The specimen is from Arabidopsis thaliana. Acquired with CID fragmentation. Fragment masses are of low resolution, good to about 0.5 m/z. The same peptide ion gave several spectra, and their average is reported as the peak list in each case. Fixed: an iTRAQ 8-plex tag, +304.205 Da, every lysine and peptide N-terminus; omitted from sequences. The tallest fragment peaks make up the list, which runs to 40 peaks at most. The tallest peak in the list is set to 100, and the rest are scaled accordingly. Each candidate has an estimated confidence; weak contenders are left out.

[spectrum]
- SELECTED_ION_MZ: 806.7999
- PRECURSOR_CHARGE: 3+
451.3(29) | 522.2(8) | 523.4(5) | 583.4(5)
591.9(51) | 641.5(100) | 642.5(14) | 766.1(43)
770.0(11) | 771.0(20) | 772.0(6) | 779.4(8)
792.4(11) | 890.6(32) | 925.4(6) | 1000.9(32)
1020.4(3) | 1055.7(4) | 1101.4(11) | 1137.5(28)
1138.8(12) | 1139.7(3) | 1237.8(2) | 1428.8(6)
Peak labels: 451.3 [y1 +K], 792.4 [y4 +LVE], 1137.5 [y7 +FTP], 925.4 [b5], 591.9 [b7(2+) +EQ], 641.5 [b8(2+) +V], 1428.8 [b9 +F]
Assignment: ELQHIEQVFTPLVEK
How sure: probable
Not ruled out: nothing close
Mods: only the fixed ones | Elemental formula: C97[13C]14H180N26[15N]2O31 | Calculated monoisotopic mass: 2417.3780 Da | Share of listed intensity explained: 52% | Backbone bonds with an ion: 6 of 14 | Protein: 4-hydroxy-3-methylbut-2-en-1-yl diphosphate synthase (ferredoxin), chloroplastic (ISPG, F4K0E8) | Location: 211-225 | Taxon: Arabidopsis thaliana